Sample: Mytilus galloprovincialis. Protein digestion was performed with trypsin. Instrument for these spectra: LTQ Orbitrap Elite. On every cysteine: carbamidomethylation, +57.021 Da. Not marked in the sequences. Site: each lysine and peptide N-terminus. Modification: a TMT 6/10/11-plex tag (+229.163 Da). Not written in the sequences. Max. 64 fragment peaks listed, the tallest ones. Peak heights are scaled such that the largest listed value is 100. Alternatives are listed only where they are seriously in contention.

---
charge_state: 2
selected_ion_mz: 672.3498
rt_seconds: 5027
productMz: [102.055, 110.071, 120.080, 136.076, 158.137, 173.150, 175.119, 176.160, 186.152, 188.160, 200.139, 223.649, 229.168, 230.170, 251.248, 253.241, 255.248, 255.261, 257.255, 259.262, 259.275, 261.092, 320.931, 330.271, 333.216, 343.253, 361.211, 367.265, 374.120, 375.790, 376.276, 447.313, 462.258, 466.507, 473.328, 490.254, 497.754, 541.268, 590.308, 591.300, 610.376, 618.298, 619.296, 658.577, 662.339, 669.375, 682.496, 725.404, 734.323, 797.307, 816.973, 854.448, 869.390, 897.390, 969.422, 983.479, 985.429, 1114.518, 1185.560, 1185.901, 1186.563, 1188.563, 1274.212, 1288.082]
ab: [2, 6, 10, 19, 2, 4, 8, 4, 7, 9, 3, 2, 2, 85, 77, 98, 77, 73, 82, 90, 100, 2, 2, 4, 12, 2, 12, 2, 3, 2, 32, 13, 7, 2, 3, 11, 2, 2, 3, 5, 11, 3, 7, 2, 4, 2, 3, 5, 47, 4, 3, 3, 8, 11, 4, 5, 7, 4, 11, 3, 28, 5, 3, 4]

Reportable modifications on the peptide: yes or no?
Nope.

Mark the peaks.
230.170 intact tag | 734.323 b4 | 376.276 y1 | 136.076 imm(Y) | 447.313 y2 | 333.216 a1 | 361.211 b1 | 610.376 y3 | 490.254 b2 | 897.390 b5 | 869.390 a5 | 462.258 a2 | 619.296 b3 | 591.300 a3 | 983.479 y6 | 725.404 y4 | 854.448 y5 | 102.055 imm(E)

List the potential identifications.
{"MEEDYAK": 0.99}

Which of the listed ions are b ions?
b1, b2, b3, b4 and b5.

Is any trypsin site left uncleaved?
Zero.

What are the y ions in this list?
y1, y2, y3, y4, y5 and y6.

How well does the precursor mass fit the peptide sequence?
Computed m/z 672.3495, giving +0.4 ppm error.